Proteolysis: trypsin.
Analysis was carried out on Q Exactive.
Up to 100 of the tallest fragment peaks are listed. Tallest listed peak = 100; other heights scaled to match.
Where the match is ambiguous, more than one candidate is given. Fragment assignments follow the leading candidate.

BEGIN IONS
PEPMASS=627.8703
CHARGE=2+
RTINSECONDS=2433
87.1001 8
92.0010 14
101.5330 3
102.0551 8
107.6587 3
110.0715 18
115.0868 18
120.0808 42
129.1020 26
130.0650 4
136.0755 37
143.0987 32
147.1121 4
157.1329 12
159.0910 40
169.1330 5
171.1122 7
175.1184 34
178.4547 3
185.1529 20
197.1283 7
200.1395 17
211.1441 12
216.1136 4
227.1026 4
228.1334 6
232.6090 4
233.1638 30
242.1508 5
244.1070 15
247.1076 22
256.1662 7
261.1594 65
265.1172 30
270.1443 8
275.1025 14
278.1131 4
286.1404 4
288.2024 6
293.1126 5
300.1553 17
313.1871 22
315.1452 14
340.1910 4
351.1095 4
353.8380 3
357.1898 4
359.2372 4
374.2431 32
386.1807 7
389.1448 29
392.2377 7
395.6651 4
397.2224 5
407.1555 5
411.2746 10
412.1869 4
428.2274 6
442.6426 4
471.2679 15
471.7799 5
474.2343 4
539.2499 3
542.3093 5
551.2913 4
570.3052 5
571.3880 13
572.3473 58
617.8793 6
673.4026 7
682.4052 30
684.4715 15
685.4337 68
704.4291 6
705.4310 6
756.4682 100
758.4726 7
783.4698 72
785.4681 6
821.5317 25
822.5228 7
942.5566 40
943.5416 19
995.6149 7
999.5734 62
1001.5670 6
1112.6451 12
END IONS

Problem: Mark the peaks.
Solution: 175.1184 is y1 +R, 288.2024 is y2 +L, 572.3473 is y5 +GNL, 685.4337 is y6 +L, 756.4682 is y7 +A, 942.5566 is y8 +W, 471.7799 is y8++, 999.5734 is y9 +G, 1112.6451 is y10 +L, 256.1662 is b3 +AAL, 313.1871 is b4 +G, 570.3052 is b6 +WA, 115.0868 is a2, 542.3093 is a6, 242.1508 is internal-ALG, 315.1452 is internal-GWA, 357.1898 is internal-LGW, 428.2274 is internal-ALGW, 159.0910 is immonium W

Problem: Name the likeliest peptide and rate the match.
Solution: AALGWALGNLLR (99%)

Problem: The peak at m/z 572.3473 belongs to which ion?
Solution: At m/z 572.3473: y5, corresponding to the last 5 residues (GNLLR), charge 1+.